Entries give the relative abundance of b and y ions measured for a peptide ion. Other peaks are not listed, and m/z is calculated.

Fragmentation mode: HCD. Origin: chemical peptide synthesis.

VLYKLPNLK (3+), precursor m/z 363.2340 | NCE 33
(875.535, 6) (y7)
(712.472, 22) (y6)
(584.377, 46) (y5)
(471.295, 100) (b8 2+)
(471.293, 100) (y4)
(438.271, 10) (y7 2+)
(374.240, 11) (y3)
(356.739, 4) (y6 2+)
(260.197, 15) (y2)
(236.150, 2) (y4 2+)
(213.160, 6) (b2)
(147.113, 12) (y1)

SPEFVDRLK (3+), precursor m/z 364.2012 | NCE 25
(906.504, 17) (y7)
(831.400, 1) (b7)
(777.462, 39) (y6)
(630.393, 45) (y5)
(560.271, 1) (b5)
(531.325, 49) (y4)
(502.282, 100) (y8 2+)
(472.745, 2) (b8 2+)
(461.203, 4) (b4)
(453.756, 58) (y7 2+)
(416.298, 16) (y3)
(416.203, 3) (b7 2+)
(389.235, 47) (y6 2+)
(315.700, 13) (y5 2+)
(314.135, 8) (b3)
(266.166, 4) (y4 2+)
(260.197, 3) (y2)
(208.653, 13) (y3 2+)
(185.092, 22) (b2)
(147.113, 14) (y1)

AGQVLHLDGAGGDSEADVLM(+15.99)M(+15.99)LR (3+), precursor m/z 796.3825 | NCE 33
(1593.714, 12) (b17)
(1407.650, 10) (b15)
(1278.607, 10) (b14)
(1191.575, 42) (b13)
(1109.533, 11) (y9)
(1076.548, 20) (b12)
(1019.527, 27) (b11)
(980.490, 48) (y8)
(962.505, 58) (b10)
(909.453, 57) (y7)
(891.468, 24) (b9)
(834.447, 37) (b8)
(797.361, 17) (b17 2+)
(794.426, 34) (y6)
(739.847, 10) (b16 2+)
(719.420, 32) (b7)
(704.329, 7) (b15 2+)
(695.358, 100) (y5)
(639.807, 20) (b14 2+)
(606.336, 39) (b6)
(596.291, 21) (b13 2+)
(582.274, 78) (y4)
(469.277, 12) (b5)
(435.238, 32) (y3)
(356.193, 20) (b4)
(348.183, 26) (y5 2+)
(288.203, 12) (y2)
(257.124, 37) (b3)
(175.119, 45) (y1)
(129.066, 17) (b2)

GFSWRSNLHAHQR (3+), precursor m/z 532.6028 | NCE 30
(948.469, 32) (b8)
(835.385, 16) (b7)
(721.342, 5) (b6)
(696.356, 100) (y11 2+)
(652.840, 16) (y10 2+)
(648.332, 24) (y5)
(578.786, 6) (b10 2+)
(543.267, 17) (b9 2+)
(511.274, 55) (y4)
(440.236, 28) (y3)
(324.670, 14) (y5 2+)
(303.178, 7) (y2)
(205.097, 7) (b2)
(175.119, 18) (y1)

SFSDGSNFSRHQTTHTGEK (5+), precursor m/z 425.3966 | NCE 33
(815.390, 8) (y14 2+)
(773.379, 42) (y7)
(771.874, 26) (y13 2+)
(714.853, 46) (y12 2+)
(672.331, 31) (y6)
(641.318, 49) (y11 2+)
(597.802, 8) (y10 2+)
(571.283, 55) (y5)
(562.936, 20) (y15 3+)
(514.918, 8) (y13 3+)
(476.904, 8) (y12 3+)
(434.225, 100) (y4)
(427.881, 7) (y11 3+)
(336.669, 6) (y6 2+)
(333.177, 62) (y3)
(276.155, 11) (y2)
(235.108, 55) (b2)
(147.113, 94) (y1)

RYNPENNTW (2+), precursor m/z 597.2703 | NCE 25
(989.444, 100) (b8)
(888.396, 53) (b7)
(774.353, 34) (b6)
(760.326, 19) (y6)
(660.310, 34) (b5)
(534.231, 2) (y4)
(531.267, 2) (b4)
(495.225, 62) (b8 2+)
(444.702, 13) (b7 2+)
(434.215, 64) (b3)
(420.188, 2) (y3)
(387.680, 2) (b6 2+)
(330.659, 4) (b5 2+)
(320.172, 6) (b2)
(306.145, 26) (y2)
(205.097, 55) (y1)

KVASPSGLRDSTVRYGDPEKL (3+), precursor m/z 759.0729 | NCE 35
(1264.653, 4) (y11)
(1074.058, 55) (y20 2+)
(1072.558, 5) (b20 2+)
(1024.524, 98) (y19 2+)
(1011.558, 7) (b10)
(1008.511, 27) (b19 2+)
(989.005, 21) (y18 2+)
(945.489, 33) (y17 2+)
(895.463, 100) (b17 2+)
(821.404, 4) (y7)
(658.341, 3) (y6)
(506.283, 2) (b10 2+)
(486.292, 47) (y4)
(389.239, 5) (y3)
(386.240, 4) (b4)
(299.208, 8) (b3)
(260.197, 38) (y2)
(242.150, 3) (b5 2+)
(228.171, 15) (b2)
(132.102, 6) (y1)

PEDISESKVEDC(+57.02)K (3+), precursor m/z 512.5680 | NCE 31
(1081.483, 9) (y9)
(886.415, 6) (b8)
(865.408, 17) (y7)
(778.376, 8) (y6)
(758.320, 6) (b7)
(719.822, 59) (y12 2+)
(671.288, 10) (b6)
(655.301, 57) (y11 2+)
(650.281, 49) (y5)
(615.280, 54) (b11 2+)
(597.787, 25) (y10 2+)
(557.767, 6) (b10 2+)
(551.213, 22) (y4)
(542.246, 12) (b5)
(541.245, 27) (y9 2+)
(497.729, 4) (y8 2+)
(455.214, 15) (b4)
(433.208, 28) (y7 2+)
(422.170, 11) (y3)
(389.692, 9) (y6 2+)
(342.130, 32) (b3)
(325.644, 4) (y5 2+)
(307.143, 100) (y2)
(227.103, 35) (b2)
(147.113, 21) (y1)

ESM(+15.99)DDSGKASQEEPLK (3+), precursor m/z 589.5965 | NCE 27
(901.463, 10) (y8)
(830.425, 14) (y7)
(819.370, 7) (y15 2+)
(775.854, 27) (y14 2+)
(743.393, 9) (y6)
(702.336, 100) (y13 2+)
(644.823, 47) (y12 2+)
(615.335, 17) (y5)
(587.309, 60) (y11 2+)
(543.793, 25) (y10 2+)
(515.282, 5) (y9 2+)
(486.292, 6) (y4)
(415.716, 4) (y7 2+)
(364.117, 2) (b3)
(357.250, 24) (y3)
(260.197, 2) (y2)
(217.082, 5) (b2)
(147.113, 11) (y1)

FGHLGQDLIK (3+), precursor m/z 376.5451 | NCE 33
(868.431, 4) (b8)
(786.472, 31) (y7)
(755.347, 25) (b7)
(673.388, 35) (y6)
(640.320, 6) (b6)
(616.366, 5) (y5)
(512.262, 14) (b5)
(490.780, 26) (y9 2+)
(488.308, 35) (y4)
(462.269, 13) (y8 2+)
(455.240, 17) (b4)
(378.177, 12) (b7 2+)
(373.281, 27) (y3)
(342.156, 77) (b3)
(337.198, 1) (y6 2+)
(320.664, 3) (b6 2+)
(260.197, 53) (y2)
(256.634, 3) (b5 2+)
(205.097, 3) (b2)
(187.144, 3) (y3 2+)
(171.582, 2) (b3 2+)
(147.113, 100) (y1)

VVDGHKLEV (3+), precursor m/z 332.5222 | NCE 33
(797.415, 46) (y7)
(682.388, 22) (y6)
(625.367, 23) (y5)
(488.308, 76) (y4)
(448.745, 5) (y8 2+)
(439.740, 3) (b8 2+)
(399.211, 61) (y7 2+)
(360.213, 3) (y3)
(341.698, 34) (y6 2+)
(313.187, 32) (y5 2+)
(247.129, 7) (y2)
(199.144, 11) (b2)
(118.086, 100) (y1)

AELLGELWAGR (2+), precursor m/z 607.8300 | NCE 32
(1014.573, 16) (y9)
(912.483, 1) (b8)
(901.489, 42) (y8)
(788.405, 100) (y7)
(731.383, 12) (y6)
(726.403, 1) (b7)
(613.319, 2) (b6)
(602.341, 20) (y5)
(507.790, 1) (y9 2+)
(489.257, 19) (y4)
(484.277, 1) (b5)
(451.248, 1) (y8 2+)
(427.255, 2) (b4)
(366.195, 1) (y6 2+)
(314.171, 42) (b3)
(303.178, 9) (y3)
(232.140, 5) (y2)
(201.087, 57) (b2)
(175.119, 3) (y1)

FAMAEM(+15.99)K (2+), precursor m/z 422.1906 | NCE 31
(696.305, 62) (y6)
(625.268, 100) (y5)
(494.228, 62) (y4)
(423.191, 14) (y3)
(350.153, 4) (b3)
(313.138, 5) (y5 2+)
(294.148, 44) (y2)
(219.113, 68) (b2)
(147.113, 11) (y1)